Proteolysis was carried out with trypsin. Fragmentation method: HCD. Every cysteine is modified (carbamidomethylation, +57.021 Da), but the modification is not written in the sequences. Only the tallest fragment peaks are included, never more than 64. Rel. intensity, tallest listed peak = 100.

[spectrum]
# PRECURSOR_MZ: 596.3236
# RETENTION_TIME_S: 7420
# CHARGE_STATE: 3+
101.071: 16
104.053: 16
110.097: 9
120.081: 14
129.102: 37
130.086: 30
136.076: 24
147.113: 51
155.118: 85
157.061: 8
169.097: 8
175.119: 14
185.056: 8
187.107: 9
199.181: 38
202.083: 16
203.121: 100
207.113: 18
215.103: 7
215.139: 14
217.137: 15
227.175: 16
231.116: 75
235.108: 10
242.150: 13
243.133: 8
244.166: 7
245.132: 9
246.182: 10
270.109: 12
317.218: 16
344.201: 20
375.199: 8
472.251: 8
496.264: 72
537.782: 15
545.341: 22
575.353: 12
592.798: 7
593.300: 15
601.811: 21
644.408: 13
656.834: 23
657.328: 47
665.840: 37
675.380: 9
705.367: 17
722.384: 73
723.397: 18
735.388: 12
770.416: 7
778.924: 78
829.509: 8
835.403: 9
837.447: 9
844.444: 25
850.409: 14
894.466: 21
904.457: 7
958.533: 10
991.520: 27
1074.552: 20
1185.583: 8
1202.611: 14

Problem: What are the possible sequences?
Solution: {"VMLLQQGLNDRSDAVK": 0.99}

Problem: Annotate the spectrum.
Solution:
101.071 Q immonium
104.053 M immonium
129.102 y1-H2O
130.086 y1-NH3
147.113 y1
199.181 internal-LL-CO
203.121 a2
217.137 internal-ML-CO
227.175 internal-LL
231.116 b2
242.150 internal-LQ
245.132 internal-ML
246.182 y2
317.218 y3
344.201 b3
537.782 y10(2+)
593.300 y11-NH3(2+)
601.811 y11(2+)
656.834 y12-H2O(2+)
657.328 y12-NH3(2+)
665.840 y12(2+)
675.380 y6
722.384 y13(2+)
770.416 b7
778.924 y14(2+)
844.444 y15(2+)
904.457 y8
1074.552 y10
1185.583 y11-NH3
1202.611 y11

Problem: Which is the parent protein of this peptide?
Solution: Condensin complex subunit 3 (NCAPG, Q9BPX3), residues 247 to 262.